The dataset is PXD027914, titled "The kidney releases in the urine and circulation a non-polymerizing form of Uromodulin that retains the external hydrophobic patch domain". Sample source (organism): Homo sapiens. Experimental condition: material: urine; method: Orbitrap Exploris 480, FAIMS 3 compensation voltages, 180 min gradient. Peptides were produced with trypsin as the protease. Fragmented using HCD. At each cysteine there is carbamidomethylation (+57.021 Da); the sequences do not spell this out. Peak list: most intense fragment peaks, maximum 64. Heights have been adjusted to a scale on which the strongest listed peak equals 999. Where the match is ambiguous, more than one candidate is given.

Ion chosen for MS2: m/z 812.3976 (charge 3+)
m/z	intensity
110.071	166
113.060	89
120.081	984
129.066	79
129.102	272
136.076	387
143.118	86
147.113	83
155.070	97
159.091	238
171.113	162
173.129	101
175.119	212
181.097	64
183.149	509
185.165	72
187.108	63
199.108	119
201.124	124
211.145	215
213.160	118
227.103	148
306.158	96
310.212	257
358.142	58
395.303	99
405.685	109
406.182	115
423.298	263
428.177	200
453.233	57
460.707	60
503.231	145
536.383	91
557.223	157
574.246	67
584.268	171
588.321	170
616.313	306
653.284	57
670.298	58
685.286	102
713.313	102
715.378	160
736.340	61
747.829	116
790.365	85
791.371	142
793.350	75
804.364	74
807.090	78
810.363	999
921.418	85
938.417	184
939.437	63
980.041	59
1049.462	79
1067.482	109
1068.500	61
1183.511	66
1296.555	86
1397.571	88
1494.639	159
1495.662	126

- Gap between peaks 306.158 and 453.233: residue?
  The difference is 147.075, which corresponds to phenylalanine (F), residue mass 147.068.

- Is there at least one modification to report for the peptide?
  Reportable modification: yes; cyclisation to pyroglutamate on the N-terminus.

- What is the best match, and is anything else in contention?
  [Gln->pyro-Glu]-QFFPIVIIPTNDEQPEMFMR 99%

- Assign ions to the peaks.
  Imm-F = 120.081, PT-CO internal = 171.113, y1+ = 175.119, PT-H2O internal = 181.097, PI-CO internal = 183.149, IV-CO internal = 185.165, PT internal = 199.108, PI internal = 211.145, IV internal = 213.160, PE internal = 227.103, y2+ = 306.158, PIV internal = 310.212, PEM internal = 358.142, y6++ = 405.685, b3+ = 406.182, PIVI internal = 423.298, PTND internal = 428.177, y3+ = 453.233, y7-H2O++ = 460.707, b4+ = 503.231, PIVII internal = 536.383, PTNDE internal = 557.223, y4+ = 584.268, a5+ = 588.321, b5+ = 616.313, y5+ = 713.313, b6+ = 715.378, y12++ = 747.829, y6-NH3+ = 793.350, y13++ = 804.364, y6+ = 810.363, y7+ = 938.417, y8-H2O+ = 1049.462, y8+ = 1067.482, y10+ = 1296.555, y11+ = 1397.571, y12+ = 1494.639

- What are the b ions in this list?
  b3, b4, b5 and b6.

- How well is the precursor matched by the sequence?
  The m/z should be 812.3973 in theory, so the error is +0.3 ppm.

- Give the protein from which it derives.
  FRAS1-related extracellular matrix protein 2 (FREM2, Q5SZK8), residues 1177 to 1196.

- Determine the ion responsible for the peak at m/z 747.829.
  You are looking at y12++ at m/z 747.829, which corresponds to the last 12 residues (PTNDEQPEMFMR), charge 2+.